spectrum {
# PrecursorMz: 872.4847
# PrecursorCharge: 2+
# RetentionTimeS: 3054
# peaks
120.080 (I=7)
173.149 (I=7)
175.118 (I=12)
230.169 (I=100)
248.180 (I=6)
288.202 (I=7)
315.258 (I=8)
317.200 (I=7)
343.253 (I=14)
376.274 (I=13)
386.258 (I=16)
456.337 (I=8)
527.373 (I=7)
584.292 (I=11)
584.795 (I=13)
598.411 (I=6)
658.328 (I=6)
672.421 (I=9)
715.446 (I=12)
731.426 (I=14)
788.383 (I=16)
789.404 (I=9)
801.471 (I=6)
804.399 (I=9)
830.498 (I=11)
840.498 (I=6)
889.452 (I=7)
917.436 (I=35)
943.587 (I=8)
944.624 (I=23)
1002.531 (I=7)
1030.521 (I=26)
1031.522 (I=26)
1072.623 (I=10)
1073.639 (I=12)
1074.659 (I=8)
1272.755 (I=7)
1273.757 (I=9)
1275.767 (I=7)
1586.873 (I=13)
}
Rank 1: (tmt)-LLAAVQDQC(cam)VEIR
Confidence: 90%
Modifications: a TMT 6/10/11-plex tag on the N-terminus and carbamidomethylation on C9
Error: -0.2 ppm
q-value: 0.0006
Protein match: NBAS subunit of NRZ tethering complex (NBAS, A2RRP1)
Stretches of unproven order: V5-D7, Q8-E11
Peaks accounted for:
intact tag 230.17
b1 343.25
y1 175.12
y6 804.40
b2 456.34
a1 315.26
b3 527.37
y2 288.20
b4 598.41
y5-H2O 658.33

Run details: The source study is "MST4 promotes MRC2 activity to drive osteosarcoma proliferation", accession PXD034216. This sample is of Homo sapiens origin. Sample details: strain: SaOS-2; material: osteosarcoma cells; tmt mix: MST4 overexpression and empty vector control, three replicates each. Proteolytic enzyme: trypsin. Spectra from Orbitrap Fusion, fragmentation method HCD.